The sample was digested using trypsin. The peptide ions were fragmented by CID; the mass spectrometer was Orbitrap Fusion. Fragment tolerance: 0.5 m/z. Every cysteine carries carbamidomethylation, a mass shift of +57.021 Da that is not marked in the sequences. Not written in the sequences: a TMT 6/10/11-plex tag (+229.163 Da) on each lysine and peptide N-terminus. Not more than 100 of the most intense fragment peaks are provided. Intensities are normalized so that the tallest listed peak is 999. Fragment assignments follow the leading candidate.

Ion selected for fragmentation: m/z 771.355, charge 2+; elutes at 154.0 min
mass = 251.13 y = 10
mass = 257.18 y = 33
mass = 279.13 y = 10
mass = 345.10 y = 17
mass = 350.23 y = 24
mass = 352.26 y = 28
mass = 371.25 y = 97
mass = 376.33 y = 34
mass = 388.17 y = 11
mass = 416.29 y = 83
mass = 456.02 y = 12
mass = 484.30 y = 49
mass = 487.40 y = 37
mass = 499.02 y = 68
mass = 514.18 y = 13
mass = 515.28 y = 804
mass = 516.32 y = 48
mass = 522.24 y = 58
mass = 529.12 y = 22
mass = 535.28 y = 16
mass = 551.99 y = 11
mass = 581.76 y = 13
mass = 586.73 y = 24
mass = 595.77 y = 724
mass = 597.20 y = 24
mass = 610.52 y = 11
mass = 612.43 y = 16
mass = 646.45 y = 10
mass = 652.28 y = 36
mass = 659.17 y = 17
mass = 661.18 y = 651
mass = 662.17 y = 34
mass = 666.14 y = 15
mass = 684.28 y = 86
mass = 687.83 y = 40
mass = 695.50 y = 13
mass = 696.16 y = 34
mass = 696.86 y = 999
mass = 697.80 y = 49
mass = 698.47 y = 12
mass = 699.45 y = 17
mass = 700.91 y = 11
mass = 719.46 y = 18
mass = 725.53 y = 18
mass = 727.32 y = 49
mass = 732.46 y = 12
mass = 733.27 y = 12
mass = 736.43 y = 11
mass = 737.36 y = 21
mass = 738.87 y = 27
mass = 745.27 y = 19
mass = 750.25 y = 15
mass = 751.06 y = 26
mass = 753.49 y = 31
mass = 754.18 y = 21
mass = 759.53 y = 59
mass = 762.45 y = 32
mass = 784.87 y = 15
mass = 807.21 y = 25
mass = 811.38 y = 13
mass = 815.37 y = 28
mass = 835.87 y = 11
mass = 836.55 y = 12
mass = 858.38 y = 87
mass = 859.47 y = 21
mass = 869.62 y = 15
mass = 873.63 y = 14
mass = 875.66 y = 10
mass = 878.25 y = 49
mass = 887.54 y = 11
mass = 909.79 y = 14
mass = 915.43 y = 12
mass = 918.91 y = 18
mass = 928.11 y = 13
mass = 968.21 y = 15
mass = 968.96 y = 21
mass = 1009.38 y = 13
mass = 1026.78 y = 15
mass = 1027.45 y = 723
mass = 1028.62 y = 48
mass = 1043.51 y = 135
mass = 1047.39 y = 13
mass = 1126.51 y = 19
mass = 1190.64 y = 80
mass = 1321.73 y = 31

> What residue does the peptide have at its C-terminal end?
M, that is, methionine.

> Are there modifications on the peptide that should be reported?
Modifications to report: none.

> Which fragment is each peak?
352.26 -> y3, 416.29 -> b2, 487.40 -> a3, 515.28 -> b3, 516.32 -> b3 isotope, 684.28 -> y6, 727.32 -> b5, 762.45 -> precursor-H2O²⁺, 815.37 -> y7, 858.38 -> b6, 859.47 -> b6 isotope, 1027.45 -> y9, 1028.62 -> y9 isotope, 1043.51 -> b8, 1190.64 -> b9, 1321.73 -> b10

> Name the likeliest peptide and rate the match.
DAVPDMGQFMAM
Match probability: 99%
Alternative assignments: n/a

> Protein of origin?
Ubiquitinconjugating enzyme subfamily protein (PAPYR_6789, A0ABQ8UK41), residues 371 to 382.

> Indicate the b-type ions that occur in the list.
b2, b3, b5, b6, b8, b9 and b10.